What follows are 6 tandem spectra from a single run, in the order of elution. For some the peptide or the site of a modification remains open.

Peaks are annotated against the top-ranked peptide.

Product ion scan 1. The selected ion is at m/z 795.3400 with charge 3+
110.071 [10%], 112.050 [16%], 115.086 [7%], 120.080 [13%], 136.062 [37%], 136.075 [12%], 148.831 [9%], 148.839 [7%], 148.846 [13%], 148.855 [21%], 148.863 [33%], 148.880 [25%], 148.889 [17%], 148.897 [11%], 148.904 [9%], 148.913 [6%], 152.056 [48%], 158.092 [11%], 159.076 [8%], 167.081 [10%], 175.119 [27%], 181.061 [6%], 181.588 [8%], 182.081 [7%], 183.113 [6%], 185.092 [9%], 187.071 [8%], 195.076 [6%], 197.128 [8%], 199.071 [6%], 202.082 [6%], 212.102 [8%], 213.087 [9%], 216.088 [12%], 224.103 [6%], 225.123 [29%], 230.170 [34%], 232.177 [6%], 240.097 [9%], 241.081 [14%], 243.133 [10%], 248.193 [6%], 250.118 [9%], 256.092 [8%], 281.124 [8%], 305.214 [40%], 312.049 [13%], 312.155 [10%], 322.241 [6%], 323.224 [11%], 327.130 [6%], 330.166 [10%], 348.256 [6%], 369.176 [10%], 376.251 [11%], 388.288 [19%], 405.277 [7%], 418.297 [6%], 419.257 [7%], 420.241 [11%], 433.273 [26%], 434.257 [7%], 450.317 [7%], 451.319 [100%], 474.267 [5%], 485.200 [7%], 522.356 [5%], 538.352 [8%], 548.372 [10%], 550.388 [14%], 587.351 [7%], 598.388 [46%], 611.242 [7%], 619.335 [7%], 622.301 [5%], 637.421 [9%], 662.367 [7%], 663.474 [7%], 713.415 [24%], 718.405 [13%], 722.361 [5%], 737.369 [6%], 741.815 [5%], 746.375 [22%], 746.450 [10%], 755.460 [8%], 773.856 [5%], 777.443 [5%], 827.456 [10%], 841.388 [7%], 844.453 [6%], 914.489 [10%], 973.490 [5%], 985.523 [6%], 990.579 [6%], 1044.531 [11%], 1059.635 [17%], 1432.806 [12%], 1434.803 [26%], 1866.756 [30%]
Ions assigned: 451.319 (y1); 598.388 (y2); 305.214 (intact tag); 225.123 (b2-H2O); 713.415 (y3); 120.080 (immonium F); 369.176 (b4-H2O); 243.133 (b2); 312.155 (b3-H2O); 827.456 (y4); 914.489 (y5); 330.166 (b3); 485.200 (int PNSAD); 202.082 (int GSG); 985.523 (y6)
First choice: (ac)-SISGSGC(cam)GS(ph)PNSADASNDFK(tmtpro)
How sure: 0.65
Other possibilities: (ac)-SISGSGC(cam)GSPNS(ph)ADASNDFK(tmtpro) (0.15); (ac)-SISGS(ph)GC(cam)GSPNSADASNDFK(tmtpro) (0.05)
The site of the modification is ambiguous.
Protein match: DNA endonuclease RBBP8 (Rbbp8, Q80YR6)

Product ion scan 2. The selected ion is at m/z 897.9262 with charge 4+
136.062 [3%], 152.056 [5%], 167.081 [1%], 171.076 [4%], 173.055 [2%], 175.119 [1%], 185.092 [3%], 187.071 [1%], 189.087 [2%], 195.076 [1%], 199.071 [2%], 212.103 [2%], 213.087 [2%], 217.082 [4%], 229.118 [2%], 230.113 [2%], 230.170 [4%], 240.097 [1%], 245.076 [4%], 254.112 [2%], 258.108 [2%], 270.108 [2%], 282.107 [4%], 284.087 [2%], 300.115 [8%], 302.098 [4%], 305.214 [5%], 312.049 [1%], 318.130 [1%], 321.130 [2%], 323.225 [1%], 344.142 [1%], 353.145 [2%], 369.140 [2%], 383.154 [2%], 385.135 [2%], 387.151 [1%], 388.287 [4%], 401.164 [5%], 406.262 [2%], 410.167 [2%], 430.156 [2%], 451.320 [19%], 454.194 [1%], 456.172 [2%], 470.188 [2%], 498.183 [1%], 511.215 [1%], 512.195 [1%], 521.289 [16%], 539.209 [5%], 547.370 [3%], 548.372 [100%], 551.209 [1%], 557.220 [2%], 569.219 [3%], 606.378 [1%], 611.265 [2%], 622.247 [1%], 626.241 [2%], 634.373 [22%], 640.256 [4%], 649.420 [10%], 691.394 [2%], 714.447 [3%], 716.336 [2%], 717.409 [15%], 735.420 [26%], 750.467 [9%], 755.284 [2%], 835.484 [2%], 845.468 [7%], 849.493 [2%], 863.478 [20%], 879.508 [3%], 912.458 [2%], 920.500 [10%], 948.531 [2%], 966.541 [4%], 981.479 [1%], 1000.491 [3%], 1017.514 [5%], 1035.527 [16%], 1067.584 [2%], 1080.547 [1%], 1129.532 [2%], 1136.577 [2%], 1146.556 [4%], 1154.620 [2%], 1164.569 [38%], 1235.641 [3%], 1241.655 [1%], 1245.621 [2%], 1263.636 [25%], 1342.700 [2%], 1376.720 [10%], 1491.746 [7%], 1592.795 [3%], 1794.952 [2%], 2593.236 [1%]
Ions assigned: 548.372 (y2); 1164.569 (b8); 735.420 (b4); 1263.636 (b9); 634.373 (b3); 863.478 (b5); 451.320 (y1); 1035.527 (b7); 521.289 (b2); 717.409 (b4-H2O); 649.420 (y3); 920.500 (b6); 1376.720 (b10); 750.467 (y4); 845.468 (b5-H2O); 1491.746 (b11); 305.214 (intact tag); 401.164 (int GDEV); 1017.514 (b7-H2O); 302.098 (int GDE); 966.541 (y6); 1146.556 (b8-H2O); 171.076 (int TS-H2O); 245.076 (int DE); 217.082 (int DT); 1592.795 (b12); 879.508 (y5); 1000.491 (y17-H3PO4²⁺); 1235.641 (a9); 284.087 (int GDE-H2O); 406.262 (b1); 1136.577 (a8); 258.108 (int EAG); 430.156 (int QGDE); 189.087 (int TS); 1342.700 (y10); 1245.621 (b9-H2O); 229.118 (int DL); 948.531 (y6-H2O); 1067.584 (y7); 835.484 (a5); 173.055 (int GD); 1154.620 (y8); 199.071 (int DT-H2O); 230.113 (int TQ); 212.103 (int TQ-H2O); 187.071 (int GE); 240.097 (int EAG-H2O); 344.142 (int DEV); 606.378 (a3); 318.130 (int DTT); 387.151 (int EAGE); 1241.655 (y9)
First choice: (tmtpro)-TDLTQGDEVIDTTS(ph)EAGETSSTSETTPK(tmtpro)
How sure: 0.55
Other possibilities: (tmtpro)-TDLTQGDEVIDTT(ph)SEAGETSSTSETTPK(tmtpro) (0.40)
The site of the modification is ambiguous.
Protein match: E3 SUMO-protein ligase RanBP2 (Ranbp2, Q9ERU9)

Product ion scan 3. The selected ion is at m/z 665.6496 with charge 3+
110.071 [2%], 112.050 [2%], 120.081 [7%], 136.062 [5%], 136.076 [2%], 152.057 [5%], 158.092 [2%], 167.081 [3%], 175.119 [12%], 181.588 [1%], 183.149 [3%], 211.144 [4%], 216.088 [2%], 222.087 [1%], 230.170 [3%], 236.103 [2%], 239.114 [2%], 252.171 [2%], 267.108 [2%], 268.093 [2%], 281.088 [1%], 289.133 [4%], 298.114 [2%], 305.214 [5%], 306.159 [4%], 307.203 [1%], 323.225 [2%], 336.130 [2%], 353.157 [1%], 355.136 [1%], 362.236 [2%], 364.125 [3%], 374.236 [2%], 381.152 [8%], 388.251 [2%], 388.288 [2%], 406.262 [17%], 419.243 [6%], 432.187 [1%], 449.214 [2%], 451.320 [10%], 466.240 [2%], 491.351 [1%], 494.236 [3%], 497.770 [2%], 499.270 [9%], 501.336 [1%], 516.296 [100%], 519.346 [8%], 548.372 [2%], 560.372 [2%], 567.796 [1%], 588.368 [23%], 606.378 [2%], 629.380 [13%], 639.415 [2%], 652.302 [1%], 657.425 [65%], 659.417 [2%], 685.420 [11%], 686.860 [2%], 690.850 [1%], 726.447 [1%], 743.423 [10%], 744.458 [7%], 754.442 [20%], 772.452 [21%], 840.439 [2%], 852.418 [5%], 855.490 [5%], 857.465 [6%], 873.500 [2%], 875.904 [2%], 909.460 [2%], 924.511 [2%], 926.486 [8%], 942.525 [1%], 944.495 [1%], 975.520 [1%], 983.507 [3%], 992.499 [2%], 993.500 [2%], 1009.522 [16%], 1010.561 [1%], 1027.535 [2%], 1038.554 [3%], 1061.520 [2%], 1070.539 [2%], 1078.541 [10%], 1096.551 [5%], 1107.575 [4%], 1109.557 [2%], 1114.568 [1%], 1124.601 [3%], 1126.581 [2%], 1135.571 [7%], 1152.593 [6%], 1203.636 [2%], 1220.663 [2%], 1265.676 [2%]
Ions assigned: 516.296 (y4); 588.368 (b3-H3PO4); 772.452 (b5-H3PO4); 406.262 (b1); 629.380 (y5); 175.119 (y1); 685.420 (b4-H3PO4); 743.423 (y6); 499.270 (y4-NH3); 926.486 (y8-H3PO4); 519.346 (b2); 857.465 (y7); 419.243 (y3); 305.214 (intact tag); 852.418 (b5-H2O); 306.159 (y2); 289.133 (y2-NH3); 211.144 (int IP); 183.149 (int IP-CO); 873.500 (b6-H3PO4); 1027.535 (y9-H3PO4); 158.092 (y1-NH3); 840.439 (y7-NH3); 1114.568 (y10-H3PO4); 491.351 (a2); 281.088 (int IS(ph)); 501.336 (b2-H2O)
First choice: (tmtpro)-TIS(ph)PSTS(ph)NNIPLMR
How sure: 0.90
Error: -0.0 ppm

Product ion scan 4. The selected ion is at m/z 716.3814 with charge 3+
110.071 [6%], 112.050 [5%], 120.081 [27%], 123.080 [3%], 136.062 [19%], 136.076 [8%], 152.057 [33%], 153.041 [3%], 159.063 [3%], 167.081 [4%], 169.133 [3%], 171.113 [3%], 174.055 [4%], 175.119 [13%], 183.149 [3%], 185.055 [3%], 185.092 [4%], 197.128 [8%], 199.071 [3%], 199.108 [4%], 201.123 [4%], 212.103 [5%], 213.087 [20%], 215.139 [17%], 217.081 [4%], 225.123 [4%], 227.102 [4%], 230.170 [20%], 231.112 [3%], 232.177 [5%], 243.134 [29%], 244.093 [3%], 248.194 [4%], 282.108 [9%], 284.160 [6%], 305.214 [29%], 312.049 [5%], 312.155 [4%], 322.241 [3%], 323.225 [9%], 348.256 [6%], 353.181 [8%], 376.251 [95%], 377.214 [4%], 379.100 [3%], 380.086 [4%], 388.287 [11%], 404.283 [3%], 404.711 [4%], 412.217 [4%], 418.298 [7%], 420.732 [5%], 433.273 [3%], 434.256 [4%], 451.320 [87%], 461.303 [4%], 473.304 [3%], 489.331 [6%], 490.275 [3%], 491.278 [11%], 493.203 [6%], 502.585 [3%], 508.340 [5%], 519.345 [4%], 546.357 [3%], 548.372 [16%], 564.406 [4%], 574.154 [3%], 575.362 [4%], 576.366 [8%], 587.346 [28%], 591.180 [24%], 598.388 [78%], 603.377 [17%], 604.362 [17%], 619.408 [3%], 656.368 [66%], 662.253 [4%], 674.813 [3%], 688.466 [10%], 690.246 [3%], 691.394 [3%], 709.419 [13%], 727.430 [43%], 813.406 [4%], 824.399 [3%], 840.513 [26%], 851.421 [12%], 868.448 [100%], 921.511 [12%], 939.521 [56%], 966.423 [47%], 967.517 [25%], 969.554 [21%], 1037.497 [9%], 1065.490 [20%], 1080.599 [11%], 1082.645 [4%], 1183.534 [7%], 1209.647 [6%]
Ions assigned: 868.448 (b6-H3PO4); 376.251 (b1); 451.320 (y1); 598.388 (y2); 656.368 (b4-H3PO4); 966.423 (b6); 727.430 (y3); 305.214 (intact tag); 243.134 (int LE); 587.346 (b3); 120.081 (immonium F); 840.513 (y4); 967.517 (b7-H3PO4); 591.180 (int PNS(ph)PD); 969.554 (y5); 1065.490 (b7); 213.087 (int PD); 215.139 (int LE-CO); 709.419 (y3-H2O); 1080.599 (b8-H3PO4); 1037.497 (a7); 348.256 (a1); 1209.647 (b9-H3PO4); 212.103 (int PN); 312.155 (int PDV); 185.092 (int PD-CO); 1082.645 (y6); 380.086 (int S(ph)PD); 225.123 (int LE-H2O); 690.246 (int PNS(ph)PDV); 379.100 (int PNS(ph)); 473.304 (b2)
First choice: (tmtpro)-APNS(ph)PDVLEIEFK(tmtpro)
How sure: 0.99
Error: +0.7 ppm
Protein match: Argininosuccinate synthase (Ass1, P16460)

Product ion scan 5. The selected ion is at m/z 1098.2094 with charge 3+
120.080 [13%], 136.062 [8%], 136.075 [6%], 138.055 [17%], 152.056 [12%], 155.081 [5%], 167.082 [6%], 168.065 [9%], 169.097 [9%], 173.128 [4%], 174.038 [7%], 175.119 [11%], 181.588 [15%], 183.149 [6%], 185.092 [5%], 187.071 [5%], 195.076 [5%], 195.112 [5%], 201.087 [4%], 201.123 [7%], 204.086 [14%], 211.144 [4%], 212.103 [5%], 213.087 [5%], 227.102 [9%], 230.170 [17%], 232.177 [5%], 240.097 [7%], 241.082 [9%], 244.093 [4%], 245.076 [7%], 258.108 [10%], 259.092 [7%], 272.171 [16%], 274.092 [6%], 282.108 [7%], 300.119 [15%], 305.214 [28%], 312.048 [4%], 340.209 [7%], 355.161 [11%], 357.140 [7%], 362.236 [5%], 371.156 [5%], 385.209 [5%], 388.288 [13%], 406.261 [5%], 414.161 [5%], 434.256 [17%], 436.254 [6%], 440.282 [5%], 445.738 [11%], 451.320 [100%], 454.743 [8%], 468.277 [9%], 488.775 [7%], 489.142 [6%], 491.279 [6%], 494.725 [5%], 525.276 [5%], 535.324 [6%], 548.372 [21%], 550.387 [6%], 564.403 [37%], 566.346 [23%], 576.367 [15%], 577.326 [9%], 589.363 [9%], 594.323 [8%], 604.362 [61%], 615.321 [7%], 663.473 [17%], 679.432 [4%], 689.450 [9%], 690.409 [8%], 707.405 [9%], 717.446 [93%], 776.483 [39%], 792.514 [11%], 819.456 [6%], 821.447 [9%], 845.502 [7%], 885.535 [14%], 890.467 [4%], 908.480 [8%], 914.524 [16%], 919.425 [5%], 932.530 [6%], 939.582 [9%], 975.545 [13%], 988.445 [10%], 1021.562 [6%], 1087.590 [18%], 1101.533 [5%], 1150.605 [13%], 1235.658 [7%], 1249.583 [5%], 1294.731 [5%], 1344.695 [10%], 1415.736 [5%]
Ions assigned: 451.320 (y1); 717.446 (b4); 604.362 (b3); 776.483 (y4); 305.214 (intact tag); 566.346 (y2); 1087.590 (b8); 434.256 (b1); 300.119 (int PSD); 576.367 (a3); 885.535 (b6); 120.080 (immonium F); 258.108 (int EAG); 1344.695 (b10); 689.450 (a4); 357.140 (int GPSD); 282.108 (int PSD-H2O); 240.097 (int EAG-H2O); 845.502 (y5-H3PO4); 491.279 (b2); 932.530 (y6-H3PO4); 212.103 (int GGP); 1415.736 (b11); 371.156 (int PASD); 406.261 (a1); 679.432 (y3)
First choice: (tmtpro)-EGLLPASDQEAGGPSDIFSSSS(ph)PLDK(tmtpro)
How sure: 0.85
Other possibilities: (tmtpro)-EGLLPASDQEAGGPSDIFSSS(ph)SPLDK(tmtpro) (0.05)
The site of the modification is ambiguous.
Error: +0.6 ppm
Protein match: WASH complex subunit 2 (Washc2, Q6PGL7)

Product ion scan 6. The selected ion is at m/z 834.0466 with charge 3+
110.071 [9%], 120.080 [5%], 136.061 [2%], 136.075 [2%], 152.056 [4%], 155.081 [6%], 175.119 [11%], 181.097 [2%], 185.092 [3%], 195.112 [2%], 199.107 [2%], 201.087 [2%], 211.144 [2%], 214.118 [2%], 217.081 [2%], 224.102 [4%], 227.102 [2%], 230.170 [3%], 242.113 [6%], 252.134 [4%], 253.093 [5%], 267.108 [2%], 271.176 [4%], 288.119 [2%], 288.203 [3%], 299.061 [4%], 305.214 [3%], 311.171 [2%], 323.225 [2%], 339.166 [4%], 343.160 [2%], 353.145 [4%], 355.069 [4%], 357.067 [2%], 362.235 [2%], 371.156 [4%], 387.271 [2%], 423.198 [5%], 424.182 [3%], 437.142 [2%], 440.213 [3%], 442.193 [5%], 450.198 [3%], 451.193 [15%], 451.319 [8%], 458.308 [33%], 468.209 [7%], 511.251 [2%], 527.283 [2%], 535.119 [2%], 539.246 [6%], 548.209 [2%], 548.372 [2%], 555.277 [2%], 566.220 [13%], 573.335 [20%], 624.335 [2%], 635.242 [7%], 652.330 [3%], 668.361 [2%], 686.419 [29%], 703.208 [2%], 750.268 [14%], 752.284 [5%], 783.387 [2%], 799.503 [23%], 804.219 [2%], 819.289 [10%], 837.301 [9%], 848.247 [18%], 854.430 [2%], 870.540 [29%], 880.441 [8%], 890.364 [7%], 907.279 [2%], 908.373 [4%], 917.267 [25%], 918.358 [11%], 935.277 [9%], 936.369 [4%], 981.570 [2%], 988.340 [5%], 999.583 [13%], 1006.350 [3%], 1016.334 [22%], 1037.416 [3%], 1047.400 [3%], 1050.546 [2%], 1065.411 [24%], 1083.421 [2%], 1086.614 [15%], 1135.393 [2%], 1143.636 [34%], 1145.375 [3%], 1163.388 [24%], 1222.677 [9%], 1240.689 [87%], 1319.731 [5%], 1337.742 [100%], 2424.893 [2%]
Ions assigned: 1337.742 (y13); 1240.689 (y12); 1143.636 (y11); 458.308 (y4); 870.540 (y8); 686.419 (y6); 917.267 (b8-H2O); 1163.388 (b10); 1065.411 (b10-H3PO4); 799.503 (y7); 1016.334 (b9-H2O); 573.335 (y5); 848.247 (b7); 451.193 (b4); 1086.614 (y10); 750.268 (b7-H3PO4); 566.220 (b5); 999.583 (y9); 175.119 (y1); 935.277 (b8); 1222.677 (y12-H2O); 837.301 (b8-H3PO4); 110.071 (immonium H); 635.242 (b6-H3PO4); 468.209 (int PPGSE); 539.246 (int PPGSEA); 155.081 (int PG); 242.113 (int PGS); 1319.731 (y13-H2O); 253.093 (int HD); 442.193 (int PGSEA); 423.198 (a4); 936.369 (b9-H3PO4); 339.166 (int PPGS); 271.176 (y2-NH3); 371.156 (int PGSE); 252.134 (int PPG); 224.102 (int PGS-H2O); 1145.375 (b10-H2O); 288.203 (y2); 185.092 (b2); 201.087 (int AE); 387.271 (y3); 288.119 (int SEA); 555.277 (int PGSEAL); 267.108 (int EH); 227.102 (int EP); 195.112 (int PP); 217.081 (int SE); 907.279 (a8); 548.209 (b5-H2O); 1135.393 (a10); 199.107 (int EP-CO); 981.570 (y9-H2O); 535.119 (int HDS(ph)D)
First choice: (ac)-AAEHDS(ph)DSVEPPGSEALLDAVLR
How sure: 0.99
Error: +0.5 ppm
Protein match: 40S small subunit processome assembly factor 1 (Fsaf1, Q8CIL4)

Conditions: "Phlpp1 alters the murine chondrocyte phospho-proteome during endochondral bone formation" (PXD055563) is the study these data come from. The sample material stems from Mus musculus. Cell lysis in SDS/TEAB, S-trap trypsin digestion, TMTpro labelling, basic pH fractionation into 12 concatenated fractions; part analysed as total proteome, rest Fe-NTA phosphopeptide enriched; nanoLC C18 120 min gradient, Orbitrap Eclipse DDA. The sample: material: chondrocytes; extract: phosphopeptide enriched (Fe-NTA); fraction: 06. The proteins were cleaved with trypsin.